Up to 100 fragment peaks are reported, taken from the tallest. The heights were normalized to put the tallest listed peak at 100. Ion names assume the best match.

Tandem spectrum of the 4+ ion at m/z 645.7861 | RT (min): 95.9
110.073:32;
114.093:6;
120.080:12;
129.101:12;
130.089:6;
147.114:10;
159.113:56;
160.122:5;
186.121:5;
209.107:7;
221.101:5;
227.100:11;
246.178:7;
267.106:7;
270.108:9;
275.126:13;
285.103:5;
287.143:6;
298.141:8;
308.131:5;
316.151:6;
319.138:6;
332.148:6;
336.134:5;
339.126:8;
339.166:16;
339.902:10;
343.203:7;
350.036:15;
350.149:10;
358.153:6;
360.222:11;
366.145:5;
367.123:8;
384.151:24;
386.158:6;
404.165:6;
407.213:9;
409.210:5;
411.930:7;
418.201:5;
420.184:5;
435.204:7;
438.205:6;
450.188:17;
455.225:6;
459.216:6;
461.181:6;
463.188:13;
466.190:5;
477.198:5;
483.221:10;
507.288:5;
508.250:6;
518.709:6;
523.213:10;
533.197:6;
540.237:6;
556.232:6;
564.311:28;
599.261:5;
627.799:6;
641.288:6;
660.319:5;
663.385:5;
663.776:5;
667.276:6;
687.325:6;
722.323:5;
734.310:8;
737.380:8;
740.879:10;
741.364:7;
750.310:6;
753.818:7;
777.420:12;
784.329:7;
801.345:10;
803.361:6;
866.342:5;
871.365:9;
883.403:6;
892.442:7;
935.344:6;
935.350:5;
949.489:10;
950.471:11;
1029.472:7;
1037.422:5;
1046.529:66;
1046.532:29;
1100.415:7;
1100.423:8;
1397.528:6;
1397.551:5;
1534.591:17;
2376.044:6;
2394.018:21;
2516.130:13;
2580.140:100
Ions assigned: 147.114 y1, 246.178 y2, 360.222 y3, 507.288 y4, 564.311 y5, 663.385 y6, 777.420 y7, 892.442 y8, 949.489 y9, 1046.529 y10, 2394.018 y21, 599.261 y21 4+, 316.151 b3, 463.188 b4, 866.342 b7, 477.198 b8 2+, 1100.415 b9, 1397.551 b12, 1534.591 b13, 1037.422 b19 2+, 129.101 y1-H2O, 130.089 y1-NH3, 343.203 y3-NH3, 2376.044 y21-H2O, 298.141 b3-H2O, 935.350 b8-H2O, 159.113 a2, 641.288 parent-H2O 4+, 270.108 int. PGD, 319.138 int. GFN, 384.151 int. PGDN, 386.158 int. HHE-H2O, 404.165 int. HHE, 483.221 int. PGDNV, 540.237 int. PGDNVG, 110.073 Imm-H, 120.080 Imm-F
Call: SVEM(+15.99)HHESM(+15.99)PEAHPGDNVGFNVK
Conf.: very high, 99%
Formula: C108H162N32O38S2
Calculated monoisotopic mass: 2579.1169 Da
Error: -0.6 ppm
Explained intensity: 45%
Backbone bonds with an ion: 17 of 22
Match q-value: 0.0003
Order taken from the database: S1-V2, H5-E7, P10-A12

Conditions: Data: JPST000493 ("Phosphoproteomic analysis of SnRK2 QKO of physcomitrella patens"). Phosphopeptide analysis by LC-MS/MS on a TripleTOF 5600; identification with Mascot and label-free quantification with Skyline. Conditions of this sample: organism: Physcomitrella patens. Digested with trypsin. Instrument of acquisition: TripleTOF 5600.